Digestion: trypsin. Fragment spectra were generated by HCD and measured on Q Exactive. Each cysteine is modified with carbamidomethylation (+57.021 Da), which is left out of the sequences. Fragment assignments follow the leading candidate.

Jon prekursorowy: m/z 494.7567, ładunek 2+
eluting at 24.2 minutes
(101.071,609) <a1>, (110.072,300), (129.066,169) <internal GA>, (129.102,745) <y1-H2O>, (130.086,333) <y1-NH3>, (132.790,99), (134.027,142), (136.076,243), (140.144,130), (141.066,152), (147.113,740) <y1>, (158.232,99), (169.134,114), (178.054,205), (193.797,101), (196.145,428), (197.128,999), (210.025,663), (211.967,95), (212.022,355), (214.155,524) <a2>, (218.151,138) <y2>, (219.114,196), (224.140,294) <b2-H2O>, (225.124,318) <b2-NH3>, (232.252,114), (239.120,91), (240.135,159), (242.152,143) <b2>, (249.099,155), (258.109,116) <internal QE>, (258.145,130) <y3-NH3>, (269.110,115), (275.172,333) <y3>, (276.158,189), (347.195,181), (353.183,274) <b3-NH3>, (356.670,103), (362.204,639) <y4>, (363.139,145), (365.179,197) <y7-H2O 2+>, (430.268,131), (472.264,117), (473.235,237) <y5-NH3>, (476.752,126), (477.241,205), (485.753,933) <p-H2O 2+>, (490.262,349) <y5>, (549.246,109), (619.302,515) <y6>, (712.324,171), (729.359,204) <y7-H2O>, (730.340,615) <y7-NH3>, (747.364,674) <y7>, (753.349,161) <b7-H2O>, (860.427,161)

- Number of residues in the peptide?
  Peptide length = 9 residues.

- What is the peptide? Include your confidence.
  1. QLQEQSGAK (99%)

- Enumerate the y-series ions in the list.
  y1, y2, y3, y4, y5, y6 and y7.

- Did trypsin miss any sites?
  Missed cleavages: none.